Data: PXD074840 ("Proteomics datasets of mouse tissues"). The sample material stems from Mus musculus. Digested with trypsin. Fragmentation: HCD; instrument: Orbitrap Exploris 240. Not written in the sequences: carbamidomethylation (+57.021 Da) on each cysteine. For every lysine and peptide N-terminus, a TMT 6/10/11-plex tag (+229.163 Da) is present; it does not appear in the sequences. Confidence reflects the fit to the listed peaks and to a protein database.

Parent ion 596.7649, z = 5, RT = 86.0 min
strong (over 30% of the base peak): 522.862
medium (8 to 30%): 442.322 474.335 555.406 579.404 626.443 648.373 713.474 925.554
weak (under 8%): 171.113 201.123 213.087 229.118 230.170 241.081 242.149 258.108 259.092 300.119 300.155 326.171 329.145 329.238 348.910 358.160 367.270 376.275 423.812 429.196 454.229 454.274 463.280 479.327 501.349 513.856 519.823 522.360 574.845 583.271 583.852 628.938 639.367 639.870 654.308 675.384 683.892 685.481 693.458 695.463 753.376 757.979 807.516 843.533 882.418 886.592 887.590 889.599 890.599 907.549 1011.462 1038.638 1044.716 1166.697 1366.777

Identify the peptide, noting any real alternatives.
VLLASPDLQEAVEEVLPTLKK
Confidence: secure

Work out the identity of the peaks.
171.113  internal-AV
201.123  internal-DL-CO
213.087  internal-PD
229.118  internal-DL
230.170  whole tag
241.081  internal-EE-H2O
242.149  internal-LQ
258.108  internal-QE
259.092  internal-EE
300.119  internal-SPD
300.155  internal-EAV
326.171  internal-PDL
329.145  internal-QEA
329.238  b1
348.910  y5 3+
358.160  internal-VEE
367.270  y2 2+
376.275  y1
423.812  y3 2+
429.196  internal-EAVE
442.322  b2
454.229  internal-PDLQ
474.335  y4 2+
513.856  y5-H2O 2+
522.862  y5 2+
555.406  b3
579.404  y6 2+
583.271  internal-PDLQE
626.443  b4
628.938  y7 2+
654.308  internal-PDLQEA
685.481  a5
693.458  y8 2+
695.463  b5-H2O
713.474  b5
757.979  y9 2+
807.516  y10 2+
907.549  y12 2+
925.554  b7
1038.638  b8
1044.716  y5
1166.697  b9
1366.777  b11

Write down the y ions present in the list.
y1, y2, y3, y4, y5, y6, y7, y8, y9, y10 and y12.

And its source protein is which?
Long-chain fatty acid transport protein 2 (Slc27a2, O35488), residues 154 to 174.

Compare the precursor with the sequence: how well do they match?
m/z calculated: 596.7648. Resulting error: +0.2 ppm.

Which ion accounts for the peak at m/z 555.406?
mz=555.406; ion=b3; description=the first 3 residues (VLL), charge 1+